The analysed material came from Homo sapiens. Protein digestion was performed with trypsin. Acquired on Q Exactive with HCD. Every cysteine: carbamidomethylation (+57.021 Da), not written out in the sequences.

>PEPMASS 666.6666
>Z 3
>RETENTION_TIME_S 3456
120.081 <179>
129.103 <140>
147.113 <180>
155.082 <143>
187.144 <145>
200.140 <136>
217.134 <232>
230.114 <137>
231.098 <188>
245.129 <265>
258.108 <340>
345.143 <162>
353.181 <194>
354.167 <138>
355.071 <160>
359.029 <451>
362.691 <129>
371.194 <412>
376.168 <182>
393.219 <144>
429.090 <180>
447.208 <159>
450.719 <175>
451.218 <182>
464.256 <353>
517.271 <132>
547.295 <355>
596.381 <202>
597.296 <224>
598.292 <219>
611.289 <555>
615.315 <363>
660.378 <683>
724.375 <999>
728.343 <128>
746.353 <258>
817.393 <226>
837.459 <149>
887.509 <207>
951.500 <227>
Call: QELPFMATENIIM[Oxidation]AM[Oxidation]VK
Probability: 0.99
PTMs: oxidation on M13 and oxidation on M15
Formula: C87H144N20O27S3
Precursor error: +5.4 ppm
Matched intensity: 81%
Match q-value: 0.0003
Protein's organism: Homo sapiens
Measured neutral mass: 1996.978 Da
Peak assignments: 120.081 = immonium F, 129.103 = y1-H2O, 147.113 = y1, 217.134 = int PF-CO, 230.114 = a2, 231.098 = int TE, 245.129 = int PF, 258.108 = b2, 345.143 = int TEN, 353.181 = b3-H2O, 354.167 = b3-NH3, 362.691 = y6(2+), 371.194 = b3, 376.168 = int PFM, 393.219 = y3, 447.208 = int PFMA, 451.218 = b4-NH3, 464.256 = y4, 547.295 = y5-CH4SO, 598.292 = b5-NH3, 611.289 = y5, 615.315 = b5, 660.378 = y6-CH4SO, 724.375 = y6, 728.343 = b6-H2O, 746.353 = b6, 817.393 = b7, 837.459 = y7, 887.509 = y8-CH4SO, 951.500 = y8